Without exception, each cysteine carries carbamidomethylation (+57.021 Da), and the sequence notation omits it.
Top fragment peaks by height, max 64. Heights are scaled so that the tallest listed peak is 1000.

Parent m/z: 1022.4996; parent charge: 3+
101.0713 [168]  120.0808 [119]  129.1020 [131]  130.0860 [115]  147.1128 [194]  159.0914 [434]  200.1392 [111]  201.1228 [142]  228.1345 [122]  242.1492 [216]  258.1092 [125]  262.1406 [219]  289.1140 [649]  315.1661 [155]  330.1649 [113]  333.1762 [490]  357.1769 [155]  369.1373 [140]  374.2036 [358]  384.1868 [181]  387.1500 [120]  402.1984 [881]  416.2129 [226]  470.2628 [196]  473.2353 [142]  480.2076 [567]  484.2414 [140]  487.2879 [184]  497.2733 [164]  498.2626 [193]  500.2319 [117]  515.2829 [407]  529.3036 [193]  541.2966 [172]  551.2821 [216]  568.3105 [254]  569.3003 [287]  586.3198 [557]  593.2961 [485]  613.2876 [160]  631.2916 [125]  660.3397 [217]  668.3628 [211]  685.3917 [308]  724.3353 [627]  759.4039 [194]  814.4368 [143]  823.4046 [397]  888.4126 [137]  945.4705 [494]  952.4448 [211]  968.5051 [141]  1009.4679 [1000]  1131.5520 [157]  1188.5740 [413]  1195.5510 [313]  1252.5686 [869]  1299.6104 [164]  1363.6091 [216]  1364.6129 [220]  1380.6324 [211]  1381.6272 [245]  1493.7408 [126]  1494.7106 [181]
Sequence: SSNLLAVETASLEEQLQGWGEVMLM[Oxidation]ADK [0.99]
Chemical formula: C131H213N33O47S2; Precursor error: +1.2 ppm; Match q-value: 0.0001
Marked peaks: immonium Q (101.07), y1-H2O (129.10), y1-NH3 (130.09), y1 (147.11), immonium W (159.09), int NL-CO (200.14), int SL (201.12), int NL (228.13), int QL (242.15), int EQ (258.11), y2 (262.14), b3 (289.11), y3-H2O (315.17), int VET (330.16), y3 (333.18), int EEQ-H2O (369.14), a4 (374.20), b4-H2O (384.19), int EEQ (387.15), b4 (402.20), y4-CH4SO (416.21), y4 (480.21), a5 (487.29), b5-H2O (497.27), b5-NH3 (498.26), int LEEQ (500.23), b5 (515.28), b6-H2O (568.31), b6-NH3 (569.30), b6 (586.32), y5 (593.30), y6-CH4SO (660.34), b7-NH3 (668.36), b7 (685.39), y6 (724.34), y7-CH4SO (759.40), b8 (814.44), y7 (823.40), y9-CH4SO (945.47), y8 (952.44), b10-H2O (968.51), y9 (1009.47), y10-CH4SO (1131.55), y11-CH4SO (1188.57), y10 (1195.55), y11 (1252.57), y12-NH3 (1363.61), y12-NH3 isotope (1364.61), y12 (1380.63), y12 isotope (1381.63)

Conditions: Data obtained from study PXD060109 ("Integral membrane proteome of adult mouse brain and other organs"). The sample comes from Mus musculus. Recorded for this sample: genotype: wild type; material: kidney; extract: integral membrane fraction (carbonate-extracted); time: adult. The protease here was trypsin.